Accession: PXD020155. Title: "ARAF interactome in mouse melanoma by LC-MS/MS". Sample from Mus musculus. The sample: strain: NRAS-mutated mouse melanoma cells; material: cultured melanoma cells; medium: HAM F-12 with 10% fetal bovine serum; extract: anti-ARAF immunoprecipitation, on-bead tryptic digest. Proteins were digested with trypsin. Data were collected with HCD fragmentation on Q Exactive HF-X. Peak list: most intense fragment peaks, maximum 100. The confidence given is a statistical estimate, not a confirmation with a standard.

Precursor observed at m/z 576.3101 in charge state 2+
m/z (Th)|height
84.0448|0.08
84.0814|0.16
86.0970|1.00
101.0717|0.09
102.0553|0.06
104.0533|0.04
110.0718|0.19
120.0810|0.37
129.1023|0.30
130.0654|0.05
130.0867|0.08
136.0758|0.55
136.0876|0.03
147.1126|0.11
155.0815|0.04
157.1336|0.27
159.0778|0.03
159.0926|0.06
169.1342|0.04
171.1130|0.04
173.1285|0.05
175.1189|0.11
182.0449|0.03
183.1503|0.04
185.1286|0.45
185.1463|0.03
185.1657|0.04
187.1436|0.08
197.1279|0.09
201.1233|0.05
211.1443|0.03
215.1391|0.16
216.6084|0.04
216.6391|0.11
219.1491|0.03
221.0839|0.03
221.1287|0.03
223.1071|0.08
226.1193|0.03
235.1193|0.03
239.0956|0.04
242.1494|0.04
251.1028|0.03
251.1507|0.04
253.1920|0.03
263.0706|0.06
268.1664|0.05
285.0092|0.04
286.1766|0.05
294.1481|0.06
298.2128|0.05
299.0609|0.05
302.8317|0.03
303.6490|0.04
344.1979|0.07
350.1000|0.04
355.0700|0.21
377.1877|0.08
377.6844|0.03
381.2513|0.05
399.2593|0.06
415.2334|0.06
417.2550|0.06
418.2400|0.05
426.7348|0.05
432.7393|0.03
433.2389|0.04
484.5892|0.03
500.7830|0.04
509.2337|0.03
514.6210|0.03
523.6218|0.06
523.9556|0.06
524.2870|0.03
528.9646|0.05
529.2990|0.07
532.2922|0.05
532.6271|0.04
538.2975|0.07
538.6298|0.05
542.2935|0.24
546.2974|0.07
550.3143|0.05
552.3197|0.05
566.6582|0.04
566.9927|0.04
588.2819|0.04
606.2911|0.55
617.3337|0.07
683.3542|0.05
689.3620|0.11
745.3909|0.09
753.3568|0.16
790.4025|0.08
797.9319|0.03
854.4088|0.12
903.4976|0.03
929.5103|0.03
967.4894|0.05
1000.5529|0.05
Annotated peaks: [(147.1126, "y1 +K"), (294.1481, "y2 +M(ox)"), (509.2337, "y4 +SQ"), (606.2911, "y5 +P"), (303.6490, "y5(2+)"), (753.3568, "y6 +F"), (377.1877, "y6(2+)"), (854.4088, "y7 +T"), (967.4894, "y8 +L"), (185.1286, "b2 +LA"), (298.2128, "b3 +L"), (399.2593, "b4 +T"), (129.1023, "y1-H2O"), (130.0867, "y1-NH3"), (542.2935, "y5-CH4SO"), (588.2819, "y5-H2O"), (689.3620, "y6-CH4SO"), (903.4976, "y8-CH4SO"), (381.2513, "b4-H2O"), (157.1336, "a2"), (268.1664, "int(ALT-H2O)"), (286.1766, "int(ALT)"), (84.0448, "imm(Q-NH3)"), (84.0814, "imm(K-NH3)"), (86.0970, "imm(L/I)"), (101.0717, "imm(Q)"), (104.0533, "imm(M)"), (120.0810, "imm(F)")]
Peptide matches:
1) LALTFPSQM(ox)K	very strong, 99%
Molecular formula: C52H86N12O15S
Calculated mass: 1150.6056 Da
Precursor error: +0.0 ppm
Matched intensity: 52%
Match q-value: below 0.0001
Protein: Protein diaphanous homolog 2 (Diaph2, O70566)